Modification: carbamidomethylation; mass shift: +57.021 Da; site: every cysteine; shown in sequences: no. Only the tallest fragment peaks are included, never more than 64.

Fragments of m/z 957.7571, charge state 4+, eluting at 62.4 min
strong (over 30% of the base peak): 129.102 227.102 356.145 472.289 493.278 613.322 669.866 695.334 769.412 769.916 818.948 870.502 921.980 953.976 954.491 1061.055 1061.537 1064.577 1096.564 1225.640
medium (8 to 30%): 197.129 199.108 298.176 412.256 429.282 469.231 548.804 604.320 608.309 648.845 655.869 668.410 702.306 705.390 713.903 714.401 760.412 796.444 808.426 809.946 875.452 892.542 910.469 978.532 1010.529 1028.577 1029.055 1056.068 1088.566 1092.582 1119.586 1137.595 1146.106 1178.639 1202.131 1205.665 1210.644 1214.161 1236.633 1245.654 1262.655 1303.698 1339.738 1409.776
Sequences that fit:
* KQSKPVTTPEEIAQVATISANGDKEIGNIISDAM[Oxidation]KK, probability 0.98
PTMs: oxidation on M34 | Elemental formula: C163H279N45O58S | Calculated mass: 3826.9986 Da | Precursor mass error: +0.2 ppm | Intensity explained: 80% | Protein: 60 kDa heat shock protein, mitochondrial (HSPD1, P10809) | Position in protein: 157-192 | Stretches of unproven order: K1-K4, P5-V6, A20-E25, G27-I29, A33-K36
Peak annotations:
m/z 129.10: y1-H2O
m/z 197.13: int(PV)
m/z 199.11: int(TP)
m/z 227.10: int(PE)
m/z 298.18: int(PVT)
m/z 356.15: int(PEE)
m/z 412.26: int(SKPV)
m/z 429.28: y4-CH4SO
m/z 469.23: int(PEEI)
m/z 472.29: b4
m/z 493.28: y4
m/z 548.80: b10^2
m/z 604.32: b11-H2O^2
m/z 608.31: y5
m/z 613.32: b11^2
m/z 668.41: b6
m/z 669.87: b12^2
m/z 695.33: y6
m/z 705.39: b13^2
m/z 760.41: b14-H2O^2
m/z 769.41: b14^2
m/z 769.92: b14^2 iso1
m/z 808.43: y7
m/z 809.95: b15-H2O^2
m/z 818.95: b15^2
m/z 870.50: b8
m/z 910.47: y17^2
m/z 921.98: y18-CH4SO^2
m/z 953.98: y18^2
m/z 954.49: y27^3
m/z 978.53: y19-CH4SO^2
m/z 1010.53: y19^2
m/z 1028.58: y10-CH4SO
m/z 1029.06: y20-CH4SO^2
m/z 1061.06: y20^2
m/z 1088.57: b21-H2O^2
m/z 1092.58: y10
m/z 1096.56: y21^2
m/z 1119.59: y32^3
m/z 1137.60: y22-NH3^2
m/z 1146.11: y22^2
m/z 1205.67: y11
m/z 1225.64: b11
m/z 1236.63: y24-H2O^2
m/z 1245.65: y24^2
m/z 1409.78: b13

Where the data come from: Organism: Homo sapiens. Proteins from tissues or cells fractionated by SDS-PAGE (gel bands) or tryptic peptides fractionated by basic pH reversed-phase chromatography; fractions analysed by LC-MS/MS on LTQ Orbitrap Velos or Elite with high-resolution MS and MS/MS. Recorded for this sample: clinical group: histologically normal; time: fetal; material: ovary; extract: basic reversed-phase peptide fractionation; method: basic reversed-phase fractionation, LTQ Orbitrap Elite; fraction: 16. Cleavage enzyme: trypsin. The fragmentation method was HCD.